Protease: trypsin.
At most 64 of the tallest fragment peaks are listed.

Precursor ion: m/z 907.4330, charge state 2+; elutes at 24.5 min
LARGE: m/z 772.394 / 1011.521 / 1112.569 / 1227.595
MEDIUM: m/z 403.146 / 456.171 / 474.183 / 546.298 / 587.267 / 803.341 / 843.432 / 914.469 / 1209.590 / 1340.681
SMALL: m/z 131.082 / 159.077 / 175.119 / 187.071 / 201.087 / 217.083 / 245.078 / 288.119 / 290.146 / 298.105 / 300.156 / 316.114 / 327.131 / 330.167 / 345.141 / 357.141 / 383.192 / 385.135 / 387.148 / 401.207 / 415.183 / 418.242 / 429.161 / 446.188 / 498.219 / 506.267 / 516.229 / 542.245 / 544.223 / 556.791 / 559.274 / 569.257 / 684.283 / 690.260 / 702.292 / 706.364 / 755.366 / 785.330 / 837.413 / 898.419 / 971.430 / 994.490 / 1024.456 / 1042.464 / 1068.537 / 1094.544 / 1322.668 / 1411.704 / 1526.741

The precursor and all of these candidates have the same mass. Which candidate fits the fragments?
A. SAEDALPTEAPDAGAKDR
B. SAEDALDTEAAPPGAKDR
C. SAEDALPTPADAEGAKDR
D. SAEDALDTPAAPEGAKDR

(D)
Looking at matched b and y ions, we get 14 for A, 20 for B, 14 for C and 24 for D.

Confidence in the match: secure, 99%
Fragment matches:
- y10, 1011.521
- y12, 1227.595
- y11, 1112.569
- y7, 772.394
- b5, 474.183
- y13, 1340.681
- y8, 843.432
- b5-H2O, 456.171
- b6, 587.267
- y5, 546.298
- b4, 403.146
- y9, 914.469
- b8, 803.341
- y12-H2O, 1209.590
- b2, 159.077
- b7, 702.292
- int. AED, 316.114
- b6-H2O, 569.257
- b4-H2O, 385.135
- b8-H2O, 785.330
- y1, 175.119
- a5, 446.188
- b3, 288.119
- precursor-H2O(2+), 898.419
- a6, 559.274
- int. DAL, 300.156
- int. ED, 245.078
- y15, 1526.741
- y14(2+), 706.364
- a2, 131.082
- int. DALD, 415.183
- y10-NH3, 994.490
- y3, 418.242
- b11, 1042.464
- y13-H2O, 1322.668
- b11-H2O, 1024.456
- int. DA, 187.071
- b7-H2O, 684.283
- y7-NH3, 755.366
- int. DT, 217.083
- y10(2+), 506.267
- y2, 290.146
- int. AED-H2O, 298.105
- int. AEDA, 387.148
- y11(2+), 556.791
- int. LDT, 330.167
- int. AE, 201.087
- b10, 971.430